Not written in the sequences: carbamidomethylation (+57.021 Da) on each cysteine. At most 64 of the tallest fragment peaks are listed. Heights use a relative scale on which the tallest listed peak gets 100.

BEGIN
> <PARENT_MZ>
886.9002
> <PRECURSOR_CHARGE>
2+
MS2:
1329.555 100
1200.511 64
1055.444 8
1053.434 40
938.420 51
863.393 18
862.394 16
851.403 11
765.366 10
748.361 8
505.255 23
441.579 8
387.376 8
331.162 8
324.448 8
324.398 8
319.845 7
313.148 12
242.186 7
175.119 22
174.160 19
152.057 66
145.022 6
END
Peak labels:
y1 175.119
y4 505.255
y8 938.420
y9 1053.434
y10 1200.511
y11 1329.555
internal GSSV 331.162
Candidate sequences: {"IGSSVEFDSSCVGCIR": "90%"}
PTMs: only the fixed ones
Elemental formula: C72H117N21O27S2
Monoisotopic mass: 1771.7869 Da
Protein: Multifunctional protein pyr-1 (pyr-1, Q18990)
Position in protein: 947-962
Protein's organism: Caenorhabditis elegans
Measured neutral mass: 1771.786 Da
Residues whose order the peaks leave open: I1-V5, S9-V12, G13-I15

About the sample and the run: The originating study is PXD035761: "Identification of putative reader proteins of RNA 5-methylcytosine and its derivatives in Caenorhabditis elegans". Biological source: Caenorhabditis elegans. Recorded for this sample: material: whole worm lysate, RNA bait pulldown; time: gravid adult; medium: NGM plates with E. coli HB101. Digestion enzyme: trypsin. The instrument in this experiment was Q Exactive. Fragment m/z values are singly charged equivalents where a charge could be assigned, and as recorded otherwise.